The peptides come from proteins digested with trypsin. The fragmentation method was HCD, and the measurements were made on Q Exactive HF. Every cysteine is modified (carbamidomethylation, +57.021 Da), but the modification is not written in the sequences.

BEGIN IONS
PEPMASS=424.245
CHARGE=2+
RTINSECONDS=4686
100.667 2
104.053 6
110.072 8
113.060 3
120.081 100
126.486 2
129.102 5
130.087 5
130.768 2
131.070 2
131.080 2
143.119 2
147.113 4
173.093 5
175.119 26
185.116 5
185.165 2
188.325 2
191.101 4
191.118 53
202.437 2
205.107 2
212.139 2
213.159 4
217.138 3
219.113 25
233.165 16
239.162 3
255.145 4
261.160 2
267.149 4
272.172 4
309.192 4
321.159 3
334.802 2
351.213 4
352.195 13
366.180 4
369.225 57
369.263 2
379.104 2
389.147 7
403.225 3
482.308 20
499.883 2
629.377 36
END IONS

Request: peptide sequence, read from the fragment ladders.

Precursor at m/z 424.245 and 2+, hence neutral mass 846.475 Da.

From a start of water plus a proton (19.018), the y ions read from the C-terminal end:
y1 175.119: +156.101 = R
y2 272.172: +97.053 = P
y3 369.225: +97.053 = P
y4 482.308: +113.083 = L/I
y5 629.377: +147.069 = F
End of the y ladder to MH+: 218.11 = possibly A + F

Starting from a proton (1.007), the b series reads from the N-terminus:
b2 219.113: +218.106 = possibly A + F
b3 366.180: +147.067 = F

So far the sequence reads <218.106>FLPPR, with masses in place of the unread parts. L = Leu or Ile.

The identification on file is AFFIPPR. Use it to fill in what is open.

218.106 Da is AF, whose residues add up to 218.106.
Total: 846.475 Da calculated, 846.475 Da from the precursor.

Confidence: confident
Peak annotations:
120.081 immonium F
369.225 y3
191.118 a2
629.377 y5
175.119 y1
219.113 b2
482.308 y4
233.165 int. FI-CO
352.195 y3-NH3
272.172 y2
351.213 y3-H2O
366.180 b3
255.145 y2-NH3
261.160 int. FI